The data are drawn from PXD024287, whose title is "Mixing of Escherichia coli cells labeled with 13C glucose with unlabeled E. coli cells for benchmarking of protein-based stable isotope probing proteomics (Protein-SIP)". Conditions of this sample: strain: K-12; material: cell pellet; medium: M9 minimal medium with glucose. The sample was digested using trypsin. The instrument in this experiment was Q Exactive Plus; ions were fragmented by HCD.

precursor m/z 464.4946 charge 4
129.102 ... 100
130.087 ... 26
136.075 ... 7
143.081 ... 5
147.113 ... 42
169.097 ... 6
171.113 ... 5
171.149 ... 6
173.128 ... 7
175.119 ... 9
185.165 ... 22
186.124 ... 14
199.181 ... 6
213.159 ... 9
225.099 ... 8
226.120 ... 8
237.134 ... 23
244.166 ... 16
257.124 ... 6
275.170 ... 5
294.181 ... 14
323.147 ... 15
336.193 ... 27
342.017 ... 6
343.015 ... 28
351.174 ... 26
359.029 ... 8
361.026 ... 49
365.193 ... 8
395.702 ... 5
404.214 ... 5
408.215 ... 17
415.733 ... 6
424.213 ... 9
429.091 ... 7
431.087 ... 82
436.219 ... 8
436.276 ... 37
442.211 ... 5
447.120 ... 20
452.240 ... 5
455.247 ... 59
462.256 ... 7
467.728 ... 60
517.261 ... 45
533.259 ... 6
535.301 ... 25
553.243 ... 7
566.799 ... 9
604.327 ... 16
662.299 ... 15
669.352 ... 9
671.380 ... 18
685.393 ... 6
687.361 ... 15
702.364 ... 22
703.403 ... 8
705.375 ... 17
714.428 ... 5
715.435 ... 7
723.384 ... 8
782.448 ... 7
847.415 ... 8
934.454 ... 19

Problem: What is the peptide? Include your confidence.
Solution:
* NAHLVSTVVSGKEEEGAK (confidence 99%)

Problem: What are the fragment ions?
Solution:
* 129.102 = y1-H2O
* 467.728 = y9^2+
* 517.261 = y10^2+
* 147.113 = y1
* 130.087 = y1-NH3
* 535.301 = b5
* 934.454 = y9
* 705.375 = b7-H2O
* 604.327 = b6-H2O
* 662.299 = y6
* 323.147 = b3
* 424.213 = y8^2+
* 566.799 = y11^2+
* 723.384 = b7
* 847.415 = y8
* 533.259 = y5
* 275.170 = y3
* 395.702 = y7^2+
* 404.214 = y4

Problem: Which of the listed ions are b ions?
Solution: b3, b5 and b7.

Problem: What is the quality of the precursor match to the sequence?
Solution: +0.5 ppm, based on a calculated m/z of 464.4944.